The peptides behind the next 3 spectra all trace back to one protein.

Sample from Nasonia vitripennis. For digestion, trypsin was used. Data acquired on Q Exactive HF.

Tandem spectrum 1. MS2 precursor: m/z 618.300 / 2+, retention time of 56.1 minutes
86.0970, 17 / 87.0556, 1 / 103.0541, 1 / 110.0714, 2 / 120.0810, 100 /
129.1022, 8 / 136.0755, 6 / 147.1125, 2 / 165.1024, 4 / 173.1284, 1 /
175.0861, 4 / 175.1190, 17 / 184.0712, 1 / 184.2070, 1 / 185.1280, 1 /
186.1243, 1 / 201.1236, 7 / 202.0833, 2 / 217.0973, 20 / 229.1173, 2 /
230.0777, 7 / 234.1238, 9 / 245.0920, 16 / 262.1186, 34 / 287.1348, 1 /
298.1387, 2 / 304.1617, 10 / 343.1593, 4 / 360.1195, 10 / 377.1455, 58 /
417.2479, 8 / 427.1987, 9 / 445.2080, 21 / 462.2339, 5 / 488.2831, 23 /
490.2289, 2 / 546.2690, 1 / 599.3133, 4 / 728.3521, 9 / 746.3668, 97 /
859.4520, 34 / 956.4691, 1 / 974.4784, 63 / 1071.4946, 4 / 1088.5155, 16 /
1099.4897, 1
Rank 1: FNDIEEAIER, 99%
Matched peaks: 175.1190: y1, 304.1617: y2, 417.2479: y3, 488.2831: y4, 746.3668: y6, 859.4520: y7, 974.4784: y8, 1088.5155: y9, 262.1186: b2, 377.1455: b3, 490.2289: b4, 287.1348: y2-NH3, 599.3133: y5-H2O, 728.3521: y6-H2O, 956.4691: y8-H2O, 1071.4946: y9-NH3, 245.0920: b2-NH3, 360.1195: b3-NH3, 234.1238: a2, 462.2339: a4, 185.1280: internal AI, 201.1236: internal DI-CO, 202.0833: internal ND-CO, 229.1173: internal DI, 230.0777: internal ND, 343.1593: internal NDI, 86.0970: imm. L/I, 87.0556: imm. N, 120.0810: imm. F

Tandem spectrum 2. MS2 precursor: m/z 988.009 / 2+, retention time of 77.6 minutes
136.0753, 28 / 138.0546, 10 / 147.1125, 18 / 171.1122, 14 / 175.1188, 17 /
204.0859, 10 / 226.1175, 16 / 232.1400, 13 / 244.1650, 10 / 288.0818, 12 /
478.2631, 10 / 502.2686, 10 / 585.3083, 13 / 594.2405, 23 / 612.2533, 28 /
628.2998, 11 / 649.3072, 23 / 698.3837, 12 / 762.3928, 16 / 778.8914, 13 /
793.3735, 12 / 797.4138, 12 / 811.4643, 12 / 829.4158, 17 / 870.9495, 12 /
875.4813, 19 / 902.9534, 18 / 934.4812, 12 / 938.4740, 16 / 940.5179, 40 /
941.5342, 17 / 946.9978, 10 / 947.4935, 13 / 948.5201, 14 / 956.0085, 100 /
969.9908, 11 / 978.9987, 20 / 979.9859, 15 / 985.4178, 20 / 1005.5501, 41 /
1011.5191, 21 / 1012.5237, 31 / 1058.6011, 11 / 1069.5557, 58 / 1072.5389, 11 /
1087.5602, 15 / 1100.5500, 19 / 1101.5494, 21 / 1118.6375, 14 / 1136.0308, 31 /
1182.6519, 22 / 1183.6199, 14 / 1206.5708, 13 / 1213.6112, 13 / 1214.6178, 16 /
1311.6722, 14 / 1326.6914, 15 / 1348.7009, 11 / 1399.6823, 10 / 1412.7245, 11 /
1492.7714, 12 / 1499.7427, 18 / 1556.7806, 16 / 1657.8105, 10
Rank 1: VAFTGSTEIGHLIM[+15.9949]QAAGR, 99%
Matched peaks: 175.1188: y1, 232.1400: y2, 502.2686: y5, 649.3072: y6, 762.3928: y7, 875.4813: y8, 1012.5237: y9, 1069.5557: y10, 1182.6519: y11, 1311.6722: y12, 1412.7245: y13, 1499.7427: y14, 1556.7806: y15, 778.8914: y15^2, 1657.8105: y16, 829.4158: y16^2, 902.9534: y17^2, 938.4740: y18^2, 171.1122: b2, 793.3735: b8, 1100.5500: b11, 1213.6112: b12, 1326.6914: b13, 585.3083: y6-CH4SO, 1005.5501: y10-CH4SO, 1118.6375: y11-CH4SO, 797.4138: y16-CH4SO^2, 870.9495: y17-CH4SO^2, 1072.5389: a11, 956.0085: prec-CH4SO^2, 978.9987: prec-H2O^2, 1101.5494: b11+i, 1214.6178: b12+i

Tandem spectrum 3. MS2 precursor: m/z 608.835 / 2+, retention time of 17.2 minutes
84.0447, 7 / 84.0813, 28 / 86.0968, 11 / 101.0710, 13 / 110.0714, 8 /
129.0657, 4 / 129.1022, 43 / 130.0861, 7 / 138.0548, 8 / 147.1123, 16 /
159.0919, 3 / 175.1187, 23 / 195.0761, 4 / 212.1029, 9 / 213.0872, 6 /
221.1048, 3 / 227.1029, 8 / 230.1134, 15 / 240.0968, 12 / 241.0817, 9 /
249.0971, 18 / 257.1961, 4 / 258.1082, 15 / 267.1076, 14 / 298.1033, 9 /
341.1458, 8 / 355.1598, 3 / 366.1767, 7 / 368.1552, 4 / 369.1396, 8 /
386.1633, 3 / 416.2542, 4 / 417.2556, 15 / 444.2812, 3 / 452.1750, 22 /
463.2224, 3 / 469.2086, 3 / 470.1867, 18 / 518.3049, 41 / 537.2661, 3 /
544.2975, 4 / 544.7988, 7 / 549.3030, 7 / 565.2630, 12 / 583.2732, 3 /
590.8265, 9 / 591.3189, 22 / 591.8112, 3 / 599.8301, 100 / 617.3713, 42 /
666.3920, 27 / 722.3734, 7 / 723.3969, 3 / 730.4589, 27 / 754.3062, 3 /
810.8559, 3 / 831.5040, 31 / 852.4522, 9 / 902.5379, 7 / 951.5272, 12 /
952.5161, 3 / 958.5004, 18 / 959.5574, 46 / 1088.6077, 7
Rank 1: QEGATLVTGGKR, 99%
Matched peaks: 175.1187: y1, 417.2556: y4, 518.3049: y5, 617.3713: y6, 730.4589: y7, 831.5040: y8, 416.2542: y8^2, 902.5379: y9, 959.5574: y10, 1088.6077: y11, 544.7988: y11^2, 258.1082: b2, 386.1633: b4, 240.0968: b2-H2O, 241.0817: b2-NH3, 298.1033: b3-NH3, 368.1552: b4-H2O, 369.1396: b4-NH3, 469.2086: b5-H2O, 470.1867: b5-NH3, 583.2732: b6-NH3, 101.0710: a1, 230.1134: a2, 599.8301: prec-H2O^2, 129.0657: internal GA, 84.0447: imm. E-H2O, 84.0813: imm. K-NH3, 86.0968: imm. L/I

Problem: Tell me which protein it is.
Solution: Aldehyde dehydrogenase domain-containing protein (A0A7M7QWC3).

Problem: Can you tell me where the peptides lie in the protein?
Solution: VAFTGSTEIGHLIMQAAGR (231-249), QEGATLVTGGKR (352-363), FNDIEEAIER (400-409).

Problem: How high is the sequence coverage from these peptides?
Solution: The coverage comes to 41 of 487 residues, or 8%.